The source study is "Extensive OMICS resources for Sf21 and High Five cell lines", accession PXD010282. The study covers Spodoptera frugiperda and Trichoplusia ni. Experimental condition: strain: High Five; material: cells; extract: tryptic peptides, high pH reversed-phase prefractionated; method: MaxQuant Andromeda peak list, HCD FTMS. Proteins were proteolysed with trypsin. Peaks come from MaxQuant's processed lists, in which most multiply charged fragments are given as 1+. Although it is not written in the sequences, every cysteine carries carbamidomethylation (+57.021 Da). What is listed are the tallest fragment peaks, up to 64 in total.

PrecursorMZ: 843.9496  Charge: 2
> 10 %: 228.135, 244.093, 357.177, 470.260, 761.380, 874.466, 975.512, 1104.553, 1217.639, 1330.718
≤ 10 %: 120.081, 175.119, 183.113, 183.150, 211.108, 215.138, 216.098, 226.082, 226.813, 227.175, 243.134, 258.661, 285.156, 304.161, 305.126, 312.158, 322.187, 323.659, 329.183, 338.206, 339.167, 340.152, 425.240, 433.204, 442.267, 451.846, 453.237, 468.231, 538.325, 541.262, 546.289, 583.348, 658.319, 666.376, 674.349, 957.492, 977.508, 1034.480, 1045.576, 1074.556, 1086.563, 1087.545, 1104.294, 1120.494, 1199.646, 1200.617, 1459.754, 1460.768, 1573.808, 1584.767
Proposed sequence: INELLETISQLEER
Confidence: 99%
Modified residues: none; Elemental formula: C72H123N19O27; Share of listed intensity explained: 88%; Bonds covered: 13 of 13; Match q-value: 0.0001; Protein's organism: Trichoplusia ni; Measured neutral mass: 1685.885 Da
Fragment ions: y1 = 175.119 | y2 = 304.161 | y3 = 433.204 | y4 = 546.289 | y5 = 674.349 | y6 = 761.380 | y7 = 874.466 | y8 = 975.512 | y9 = 1104.553 | y10 = 1217.639 | y11 = 1330.718 | y12 = 1459.754 | y13 = 1573.808 | b2 = 228.135 | b3 = 357.177 | b4 = 470.260 | b5 = 583.348 | y8-H2O = 957.492 | y10-NH3 = 1200.617 | b2-NH3 = 211.108 | b3-H2O = 339.167 | b3-NH3 = 340.152 | b4-NH3 = 453.237 | a3 = 329.183 | a4 = 442.267 | internal TI = 215.138 | internal SQ = 216.098 | internal NE-H2O = 226.082 | internal LL = 227.175 | internal EL = 243.134 | internal NE = 244.093 | y12 isotope = 1460.768